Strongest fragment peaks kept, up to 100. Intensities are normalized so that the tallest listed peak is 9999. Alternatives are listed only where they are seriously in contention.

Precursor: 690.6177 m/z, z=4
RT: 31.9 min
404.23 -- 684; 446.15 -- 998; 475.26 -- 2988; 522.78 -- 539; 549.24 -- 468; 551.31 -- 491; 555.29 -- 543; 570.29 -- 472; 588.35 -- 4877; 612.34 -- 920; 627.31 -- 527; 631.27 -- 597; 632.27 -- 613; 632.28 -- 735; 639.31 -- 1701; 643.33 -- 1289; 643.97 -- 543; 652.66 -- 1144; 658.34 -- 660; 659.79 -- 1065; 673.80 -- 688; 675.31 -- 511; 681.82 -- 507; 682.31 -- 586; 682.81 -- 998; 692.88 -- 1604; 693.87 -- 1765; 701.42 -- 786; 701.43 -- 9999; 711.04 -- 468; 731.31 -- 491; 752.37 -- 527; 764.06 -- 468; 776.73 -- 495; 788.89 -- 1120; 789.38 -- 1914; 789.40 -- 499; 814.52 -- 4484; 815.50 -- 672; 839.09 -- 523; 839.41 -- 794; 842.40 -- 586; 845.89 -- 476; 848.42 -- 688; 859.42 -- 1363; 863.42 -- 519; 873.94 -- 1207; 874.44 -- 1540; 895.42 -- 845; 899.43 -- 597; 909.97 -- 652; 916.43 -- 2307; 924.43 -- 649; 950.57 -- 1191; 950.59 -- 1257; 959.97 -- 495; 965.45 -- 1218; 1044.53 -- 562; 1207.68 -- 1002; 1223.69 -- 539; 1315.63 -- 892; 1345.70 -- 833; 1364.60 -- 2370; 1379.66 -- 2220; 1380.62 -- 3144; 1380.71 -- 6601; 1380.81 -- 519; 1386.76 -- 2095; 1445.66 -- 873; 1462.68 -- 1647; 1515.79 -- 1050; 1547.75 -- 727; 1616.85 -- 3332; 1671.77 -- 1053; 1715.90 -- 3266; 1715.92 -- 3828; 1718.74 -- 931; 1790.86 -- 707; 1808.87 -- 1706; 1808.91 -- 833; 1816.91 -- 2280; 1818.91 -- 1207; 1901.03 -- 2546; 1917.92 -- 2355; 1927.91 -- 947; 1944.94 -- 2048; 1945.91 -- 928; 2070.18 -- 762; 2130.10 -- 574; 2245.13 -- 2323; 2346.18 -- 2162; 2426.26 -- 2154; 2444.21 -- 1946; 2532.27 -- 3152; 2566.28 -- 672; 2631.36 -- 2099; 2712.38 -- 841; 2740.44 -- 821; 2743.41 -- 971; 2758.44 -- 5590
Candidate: KVSVTDNDGKVTEYSANHIIIATGAR (99%)
Theoretical neutral mass: 2758.4250 Da; Precursor error: +6.1 ppm; Bonds covered: 18 of 25; Protein match: Dihydrolipoyl dehydrogenase (lpdA, A0A3M7TG06); Location: 119-144; Stretches of unproven order: S3-V4, N7-D8, S15-N17, T23-R26
Peak identities: y4 at 404.23, int TDND at 446.15, y5 at 475.26, b10^2 at 522.78, y6 at 588.35, y12^2 at 612.34, y13^2 at 693.87, y7 at 701.43, y8 at 814.52, b16-17^2 at 839.41, b8-17 at 842.40, b8 at 859.42, b9 at 916.43, b10 at 1044.53, y12 at 1223.69, y13 at 1386.76, y14 at 1515.79, y15 at 1616.85, y16 at 1715.90, b17-18 at 1790.86, b17 at 1808.87, y18 at 1901.03, a18 at 1917.92, b18-18 at 1927.91, b18 at 1945.91, y20 at 2130.10, y21 at 2245.13, y22 at 2346.18, y24 at 2532.27, y25 at 2631.36

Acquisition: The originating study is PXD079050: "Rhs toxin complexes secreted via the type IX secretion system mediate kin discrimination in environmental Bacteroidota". The sample was taken from Chryseobacterium nematophagum. The sample: material: culture supernatant (secreted proteins); genotype: wild type; time: overnight culture; extract: TCA precipitation. For digestion, trypsin was used. The peptides were measured on timsTOF HT.